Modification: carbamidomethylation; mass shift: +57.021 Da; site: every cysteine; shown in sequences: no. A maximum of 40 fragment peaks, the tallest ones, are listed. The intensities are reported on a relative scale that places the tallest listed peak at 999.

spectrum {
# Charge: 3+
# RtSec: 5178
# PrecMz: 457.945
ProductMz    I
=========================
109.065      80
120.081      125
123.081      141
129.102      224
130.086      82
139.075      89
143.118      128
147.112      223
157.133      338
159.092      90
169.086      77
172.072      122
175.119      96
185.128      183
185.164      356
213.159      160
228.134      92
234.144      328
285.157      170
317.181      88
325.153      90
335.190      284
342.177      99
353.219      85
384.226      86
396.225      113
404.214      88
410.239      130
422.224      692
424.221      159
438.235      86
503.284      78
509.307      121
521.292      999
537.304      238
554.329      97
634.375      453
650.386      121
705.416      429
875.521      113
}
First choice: VLNGLGIAIVSTSK
Probability: 99%
Mods: none
Theoretical neutral mass: 1370.8133 Da
Share of listed intensity explained: 80%
Measured neutral mass: 1370.813 Da
Residues whose order the peaks leave open: V1-L2, N3-G4
Peaks accounted for:
- y1-H2O, 129.10
- y1-NH3, 130.09
- y1, 147.11
- internal IA-CO, 157.13
- y3-H2O++, 159.09
- internal NG, 172.07
- internal IA, 185.13
- a2, 185.16
- b2, 213.16
- internal LN, 228.13
- y2, 234.14
- internal LNG, 285.16
- y3-H2O, 317.18
- y3, 335.19
- internal NGLG, 342.18
- b4, 384.23
- y4-H2O, 404.21
- y4, 422.22
- y5-H2O, 503.28
- y5, 521.29
- b6-NH3, 537.30
- b6, 554.33
- y6, 634.38
- b7-NH3, 650.39
- y7, 705.42
- y9, 875.52

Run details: Sample conditions: organism: bacterioplankton community (unclassified bacteria); material: seawater, 0.2-3 µm filter fraction (free-living bacteria); setting: coastal North Sea, 1 m depth, spring phytoplankton bloom; time: sampling day 7; time of day: 9 pm (late); fraction: gel slice 19. enzyme=trypsin. Note that the data were acquired on Q Exactive with HCD fragmentation.